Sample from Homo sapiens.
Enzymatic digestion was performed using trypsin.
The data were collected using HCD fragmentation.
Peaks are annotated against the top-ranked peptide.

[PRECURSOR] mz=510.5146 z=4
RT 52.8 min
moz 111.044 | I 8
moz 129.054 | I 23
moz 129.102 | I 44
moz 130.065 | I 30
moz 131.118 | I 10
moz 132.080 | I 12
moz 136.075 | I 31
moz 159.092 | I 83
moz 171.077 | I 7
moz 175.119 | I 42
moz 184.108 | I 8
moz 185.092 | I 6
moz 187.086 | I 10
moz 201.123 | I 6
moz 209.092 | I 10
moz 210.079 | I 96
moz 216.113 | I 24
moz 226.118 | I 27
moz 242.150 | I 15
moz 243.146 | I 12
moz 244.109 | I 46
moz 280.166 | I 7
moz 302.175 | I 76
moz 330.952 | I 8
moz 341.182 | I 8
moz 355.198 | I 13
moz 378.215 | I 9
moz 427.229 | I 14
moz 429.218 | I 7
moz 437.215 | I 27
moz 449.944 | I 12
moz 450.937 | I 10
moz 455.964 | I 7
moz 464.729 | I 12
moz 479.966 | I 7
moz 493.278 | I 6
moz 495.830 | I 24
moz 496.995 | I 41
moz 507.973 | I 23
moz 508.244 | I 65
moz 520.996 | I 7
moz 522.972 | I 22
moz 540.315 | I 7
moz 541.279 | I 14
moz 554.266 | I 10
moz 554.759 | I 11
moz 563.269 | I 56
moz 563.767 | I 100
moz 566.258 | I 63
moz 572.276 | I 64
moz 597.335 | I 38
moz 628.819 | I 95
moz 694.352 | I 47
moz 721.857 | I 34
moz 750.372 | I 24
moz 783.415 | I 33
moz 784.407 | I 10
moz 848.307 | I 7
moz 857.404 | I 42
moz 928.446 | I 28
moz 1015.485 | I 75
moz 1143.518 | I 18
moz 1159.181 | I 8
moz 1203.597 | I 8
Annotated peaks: y1 +R (175.119), y3 +FD (437.215), y4 +E (566.258), y5 +K (694.352), y7 +AY (928.446), y7++ (464.729), y8 +S (1015.485), y8++ (508.244), y9++ +Q (572.276), y10++ +L (628.819), y11++ +W (721.857), y12++ +G (750.372), b2 +NK (243.146), b4 +PS (427.229), b5 +L (540.315), b6 +G (597.335), b7 +W (783.415), y9-H2O++ (563.269), y9-NH3++ (563.767), b2-NH3 (226.118), internal PS (185.092), internal SL (201.123), internal GW-CO (216.113), internal LQ (242.150), internal GW (244.109), internal PSLG (355.198), internal PSLGW (541.279), Imm-Y (136.075), Imm-W (159.092)
Ranking: {"NKPSLGWLQSAYKEFDR": 0.99}
PTMs: none
Elemental formula: C93H139N25O27
Bonds covered: 12 of 16
Residues whose order the peaks leave open: N1-K2, P3-S4, A11-Y12, F15-D16